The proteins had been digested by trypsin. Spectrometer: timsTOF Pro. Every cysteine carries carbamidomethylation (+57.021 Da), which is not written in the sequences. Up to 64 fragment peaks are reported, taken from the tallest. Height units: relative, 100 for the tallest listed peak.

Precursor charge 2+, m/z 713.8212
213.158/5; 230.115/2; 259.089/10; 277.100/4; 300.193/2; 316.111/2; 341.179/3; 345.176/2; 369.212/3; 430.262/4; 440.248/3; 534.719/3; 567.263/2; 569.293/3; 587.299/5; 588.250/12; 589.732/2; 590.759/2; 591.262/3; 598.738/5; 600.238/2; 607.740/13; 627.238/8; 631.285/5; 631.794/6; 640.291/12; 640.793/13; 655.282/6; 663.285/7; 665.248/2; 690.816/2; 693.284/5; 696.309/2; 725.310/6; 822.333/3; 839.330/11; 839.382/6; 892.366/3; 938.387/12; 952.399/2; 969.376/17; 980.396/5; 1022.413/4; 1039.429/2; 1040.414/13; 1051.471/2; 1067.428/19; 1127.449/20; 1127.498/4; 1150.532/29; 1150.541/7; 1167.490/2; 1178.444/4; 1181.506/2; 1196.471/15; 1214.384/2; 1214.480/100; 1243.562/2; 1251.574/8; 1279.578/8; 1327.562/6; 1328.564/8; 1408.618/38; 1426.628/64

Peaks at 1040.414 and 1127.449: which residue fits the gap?
The spacing of 87.035 matches serine (S), whose residue mass is 87.032.

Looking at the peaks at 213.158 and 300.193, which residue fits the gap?
The gap amounts to 87.035; the matching residue is serine (S) at residue mass 87.032.

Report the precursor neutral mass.
A neutral mass of 1425.628 Da follows from (m/z − 1.00728) × 2.

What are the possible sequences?
1) VLSSAEDHPDVEE: 0.99

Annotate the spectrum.
b2 213.158, y2-H2O 259.089, y2 277.100, b3 300.193, internal-AED 316.111, b4-H2O 369.212, b5-H2O 440.248, b6-H2O 569.293, b6 587.299, y5 588.250, y11-H2O^2+ 598.738, y11^2+ 607.740, b12-H2O^2+ 631.285, b12^2+ 640.291, b12^2+ M+1 640.793, y12-H2O^2+ 655.282, y6 725.310, y7-H2O 822.333, b8 839.382, y8 969.376, y9-H2O 1022.413, y9 1040.414, b10 1051.471, y10 1127.449, b11 1150.541, y11-H2O 1196.471, y11 1214.480, a12 1251.574, b12 1279.578, y12 1327.562, y12 M+1 1328.564, parent 1426.628

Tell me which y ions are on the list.
y2, y5, y6, y8, y9, y10, y11 and y12.